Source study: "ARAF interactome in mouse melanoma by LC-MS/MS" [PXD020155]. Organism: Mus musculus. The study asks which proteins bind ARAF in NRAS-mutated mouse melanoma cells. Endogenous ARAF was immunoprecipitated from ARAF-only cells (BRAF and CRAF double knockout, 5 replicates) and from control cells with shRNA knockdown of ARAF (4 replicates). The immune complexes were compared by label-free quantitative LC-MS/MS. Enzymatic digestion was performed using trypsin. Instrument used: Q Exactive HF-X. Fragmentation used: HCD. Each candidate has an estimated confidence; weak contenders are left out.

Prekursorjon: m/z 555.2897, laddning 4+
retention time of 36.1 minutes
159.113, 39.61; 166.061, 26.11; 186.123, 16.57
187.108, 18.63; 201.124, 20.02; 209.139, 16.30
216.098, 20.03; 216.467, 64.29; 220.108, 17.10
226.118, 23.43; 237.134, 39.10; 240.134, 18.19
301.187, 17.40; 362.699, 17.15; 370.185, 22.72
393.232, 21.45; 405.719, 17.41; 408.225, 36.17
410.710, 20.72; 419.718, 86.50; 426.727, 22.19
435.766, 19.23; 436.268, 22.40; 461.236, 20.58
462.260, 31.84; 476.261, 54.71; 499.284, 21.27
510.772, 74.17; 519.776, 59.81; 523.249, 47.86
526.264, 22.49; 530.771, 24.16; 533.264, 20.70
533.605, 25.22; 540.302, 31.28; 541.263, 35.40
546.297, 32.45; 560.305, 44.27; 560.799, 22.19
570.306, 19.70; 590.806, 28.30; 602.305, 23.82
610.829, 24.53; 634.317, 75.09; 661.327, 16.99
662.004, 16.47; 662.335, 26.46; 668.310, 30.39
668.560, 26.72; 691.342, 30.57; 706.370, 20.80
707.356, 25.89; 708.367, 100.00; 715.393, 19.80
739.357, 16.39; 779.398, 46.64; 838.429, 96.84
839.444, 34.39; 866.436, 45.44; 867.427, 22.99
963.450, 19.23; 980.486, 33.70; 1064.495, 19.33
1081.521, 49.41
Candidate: VHRFPSNISVTNSAGKDFNK
ID confidence: 99%
Mods: none
Elemental formula: C97H152N30O30
Monoisotopic mass: 2217.1291 Da
Mass error: +0.3 ppm
Share of listed intensity explained: 67%
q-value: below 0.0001
Protein match: Proline and serine-rich protein 2 (Proser2, Q8C5R2)
Observed mass: 2217.130 Da
Order not shown by the fragments: V1-H2, P5-S6, G15-K16, F18-N19
Fragment annotation:
159.113, 39.61 "int. SV-CO"; 166.061, 26.11 "unassigned"; 186.123, 16.57 "int. GK"
187.108, 18.63 "int. SV"; 201.124, 20.02 "int. IS"; 209.139, 16.30 "a_2"
216.098, 20.03 "int. TN"; 216.467, 64.29 "unassigned"; 220.108, 17.10 "unassigned"
226.118, 23.43 "unassigned"; 237.134, 39.10 "b_2"; 240.134, 18.19 "unassigned"
301.187, 17.40 "unassigned"; 362.699, 17.15 "b_6^2+"; 370.185, 22.72 "unassigned"
393.232, 21.45 "b_3"; 405.719, 17.41 "unassigned"; 408.225, 36.17 "y_3"
410.710, 20.72 "b_7-H2O^2+"; 419.718, 86.50 "b_7^2+"; 426.727, 22.19 "unassigned"
435.766, 19.23 "unassigned"; 436.268, 22.40 "unassigned"; 461.236, 20.58 "unassigned"
462.260, 31.84 "unassigned"; 476.261, 54.71 "b_8^2+"; 499.284, 21.27 "unassigned"
510.772, 74.17 "b_9-H2O^2+"; 519.776, 59.81 "b_9^2+"; 523.249, 47.86 "y_4"
526.264, 22.49 "unassigned"; 530.771, 24.16 "unassigned"; 533.264, 20.70 "unassigned"
533.605, 25.22 "unassigned"; 540.302, 31.28 "b_4"; 541.263, 35.40 "y_10^2+"
546.297, 32.45 "unassigned"; 560.305, 44.27 "b_10-H2O^2+"; 560.799, 22.19 "b_10-NH3^2+"
570.306, 19.70 "unassigned"; 590.806, 28.30 "y_11^2+"; 602.305, 23.82 "unassigned"
610.829, 24.53 "b_11-H2O^2+"; 634.317, 75.09 "y_12^2+"; 661.327, 16.99 "unassigned"
662.004, 16.47 "unassigned"; 662.335, 26.46 "unassigned"; 668.310, 30.39 "unassigned"
668.560, 26.72 "unassigned"; 691.342, 30.57 "b_19^3+"; 706.370, 20.80 "b_6-H2O"
707.356, 25.89 "b_6-NH3"; 708.367, 100.00 "y_6"; 715.393, 19.80 "unassigned"
739.357, 16.39 "y_14-NH3^2+"; 779.398, 46.64 "y_7"; 838.429, 96.84 "b_7"
839.444, 34.39 "b_16-H2O^2+"; 866.436, 45.44 "y_8"; 867.427, 22.99 "unassigned"
963.450, 19.23 "y_9-NH3"; 980.486, 33.70 "y_9"; 1064.495, 19.33 "y_10-NH3"
1081.521, 49.41 "y_10"